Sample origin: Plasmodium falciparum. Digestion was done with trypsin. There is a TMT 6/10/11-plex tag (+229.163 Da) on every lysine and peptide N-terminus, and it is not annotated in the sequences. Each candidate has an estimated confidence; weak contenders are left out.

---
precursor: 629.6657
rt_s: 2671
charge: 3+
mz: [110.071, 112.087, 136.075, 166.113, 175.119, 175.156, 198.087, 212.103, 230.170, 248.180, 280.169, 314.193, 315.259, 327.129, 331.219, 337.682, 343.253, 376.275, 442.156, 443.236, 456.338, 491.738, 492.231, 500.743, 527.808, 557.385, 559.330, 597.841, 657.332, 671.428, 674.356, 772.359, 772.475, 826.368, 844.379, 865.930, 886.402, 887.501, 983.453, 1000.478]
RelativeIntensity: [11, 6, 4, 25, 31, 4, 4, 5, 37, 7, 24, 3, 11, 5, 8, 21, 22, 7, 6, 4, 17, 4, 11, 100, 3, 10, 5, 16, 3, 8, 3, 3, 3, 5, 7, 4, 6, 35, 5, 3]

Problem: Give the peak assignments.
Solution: 175.119 is y1 +R, 331.219 is y2 +R, 166.113 is y2^2, 559.330 is y4 +VE, 280.169 is y4^2, 674.356 is y5 +D, 337.682 is y5^2, 1000.478 is y8 +PND, 500.743 is y8^2, 343.253 is b1 +I, 456.338 is b2 +L, 557.385 is b3 +T, 671.428 is b4 +N, 772.475 is b5 +T, 887.501 is b6 +D, 314.193 is y2-17, 443.236 is y3-17, 657.332 is y5-17, 772.359 is y6-17, 886.402 is y7-17, 983.453 is y8-17, 491.738 is y8-18^2, 492.231 is y8-17^2, 315.259 is a1, 212.103 is int. PN, 327.129 is int. DPN, 442.156 is int. DPND, 112.087 is immonium R-17, 230.170 is tag ion

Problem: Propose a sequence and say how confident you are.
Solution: ILTNTDPNDDVERR
Confidence in the match: secure, 99%